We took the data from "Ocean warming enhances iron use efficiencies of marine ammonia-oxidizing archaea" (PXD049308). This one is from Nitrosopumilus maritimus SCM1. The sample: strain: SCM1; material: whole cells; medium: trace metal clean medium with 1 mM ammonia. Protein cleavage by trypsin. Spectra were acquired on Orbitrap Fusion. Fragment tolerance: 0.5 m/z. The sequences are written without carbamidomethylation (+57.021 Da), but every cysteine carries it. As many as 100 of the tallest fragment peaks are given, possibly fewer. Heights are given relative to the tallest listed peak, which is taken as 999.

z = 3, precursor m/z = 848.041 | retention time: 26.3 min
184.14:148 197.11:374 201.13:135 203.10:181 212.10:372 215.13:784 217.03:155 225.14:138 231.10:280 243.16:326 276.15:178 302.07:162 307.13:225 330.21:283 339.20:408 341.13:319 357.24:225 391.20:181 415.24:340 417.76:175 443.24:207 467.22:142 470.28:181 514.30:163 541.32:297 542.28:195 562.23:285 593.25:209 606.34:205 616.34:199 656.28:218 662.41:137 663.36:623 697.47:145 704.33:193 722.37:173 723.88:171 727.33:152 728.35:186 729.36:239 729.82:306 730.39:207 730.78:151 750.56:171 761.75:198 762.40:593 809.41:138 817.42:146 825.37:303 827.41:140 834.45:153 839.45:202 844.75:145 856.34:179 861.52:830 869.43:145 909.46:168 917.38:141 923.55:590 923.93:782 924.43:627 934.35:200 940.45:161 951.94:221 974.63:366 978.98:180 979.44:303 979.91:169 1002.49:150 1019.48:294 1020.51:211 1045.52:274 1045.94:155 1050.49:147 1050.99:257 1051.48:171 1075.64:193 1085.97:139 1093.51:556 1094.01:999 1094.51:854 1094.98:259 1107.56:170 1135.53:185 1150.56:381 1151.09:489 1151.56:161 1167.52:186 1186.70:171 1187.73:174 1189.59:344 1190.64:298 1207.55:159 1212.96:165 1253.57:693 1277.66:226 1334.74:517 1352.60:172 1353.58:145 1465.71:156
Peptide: EINPNEPVCHVSFYEADAYCK
Conf.: 0.99
PTMs: only the fixed ones
Calculated mass: 2541.0941 Da
Bonds covered: 13 of 20
Organism: Nitrosopumilus maritimus
Peak annotations:
a2	215.13
b2-H2O	225.14
b2	243.16
y2	307.13
b3-H2O	339.20
b3	357.24
y3	470.28
y4	541.32
y5	656.28
y6	727.33
b13^2+	762.40
y13^2+	825.37
y7	856.34
y15^2+	923.55
y8	1019.48
y8 isotope	1020.51
y18^2+	1093.51
y19^2+	1150.56
b20-H2O^2+	1189.59
y10	1253.57
y11	1352.60
y11 isotope	1353.58